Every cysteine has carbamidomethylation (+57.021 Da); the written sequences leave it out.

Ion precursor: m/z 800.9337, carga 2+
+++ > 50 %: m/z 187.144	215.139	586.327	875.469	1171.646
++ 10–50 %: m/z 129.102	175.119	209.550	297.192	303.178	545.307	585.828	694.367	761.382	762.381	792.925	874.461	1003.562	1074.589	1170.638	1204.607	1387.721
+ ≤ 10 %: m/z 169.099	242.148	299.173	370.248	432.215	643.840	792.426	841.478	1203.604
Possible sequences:
1. TITDPAKISEIEQR (very strong)
Modified residues: none
Molecular formula: C68H117N19O25
Calculated mass: 1599.8468 Da
Error: +3.8 ppm
Intensity explained: 42%
Measured neutral mass: 1599.853 Da
Identified fragments: y1 = 175.12 | a2 = 187.14 | b2 = 215.14 | int(PAK) = 297.19 | y2 = 303.18 | y3 = 432.22 | y4 = 545.31 | y10++ = 585.83 | y6 = 761.38 | parent-NH3++ = 792.43 | y7 = 874.46 | y10 = 1170.64

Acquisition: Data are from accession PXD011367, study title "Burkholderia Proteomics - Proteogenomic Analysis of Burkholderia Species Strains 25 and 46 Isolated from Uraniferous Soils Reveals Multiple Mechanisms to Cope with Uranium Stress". Sample origin: Burkholderia sp. H5.7(2011). Sample details: strain: SRS-46; genome: SAMN08567954; material: cells; treatment: untreated (no uranium); dose: 0 µM uranium; time: 1 day; medium: 4 M medium with 0.04% yeast extract. The enzyme used for digestion was trypsin. Mass spectrometer used: Q Exactive.